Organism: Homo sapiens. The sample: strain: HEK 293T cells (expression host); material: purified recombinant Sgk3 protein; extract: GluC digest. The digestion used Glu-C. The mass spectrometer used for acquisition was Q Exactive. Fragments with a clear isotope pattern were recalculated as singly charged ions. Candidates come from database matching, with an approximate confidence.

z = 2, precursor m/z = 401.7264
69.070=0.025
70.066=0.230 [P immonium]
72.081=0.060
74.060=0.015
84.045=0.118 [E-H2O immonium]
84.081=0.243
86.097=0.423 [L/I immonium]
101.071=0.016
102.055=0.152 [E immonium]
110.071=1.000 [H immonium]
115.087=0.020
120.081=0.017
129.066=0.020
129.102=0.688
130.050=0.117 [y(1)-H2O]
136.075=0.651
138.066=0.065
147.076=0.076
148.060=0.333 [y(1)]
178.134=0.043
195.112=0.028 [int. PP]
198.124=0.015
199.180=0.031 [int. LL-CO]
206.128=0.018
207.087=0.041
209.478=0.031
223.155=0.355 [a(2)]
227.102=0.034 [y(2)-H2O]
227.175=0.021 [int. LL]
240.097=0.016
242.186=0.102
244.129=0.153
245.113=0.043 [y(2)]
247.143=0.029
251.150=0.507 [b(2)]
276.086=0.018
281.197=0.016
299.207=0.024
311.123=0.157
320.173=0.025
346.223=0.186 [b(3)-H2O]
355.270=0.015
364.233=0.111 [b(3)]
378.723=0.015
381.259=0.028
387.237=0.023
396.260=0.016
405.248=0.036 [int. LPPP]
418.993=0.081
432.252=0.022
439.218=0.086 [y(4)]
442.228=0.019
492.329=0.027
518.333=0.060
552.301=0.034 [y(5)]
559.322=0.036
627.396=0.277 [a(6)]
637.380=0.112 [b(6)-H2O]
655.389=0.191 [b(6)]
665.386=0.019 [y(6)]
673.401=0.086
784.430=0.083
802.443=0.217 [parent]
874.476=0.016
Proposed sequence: HLLPPPE
Posterior probability: 75%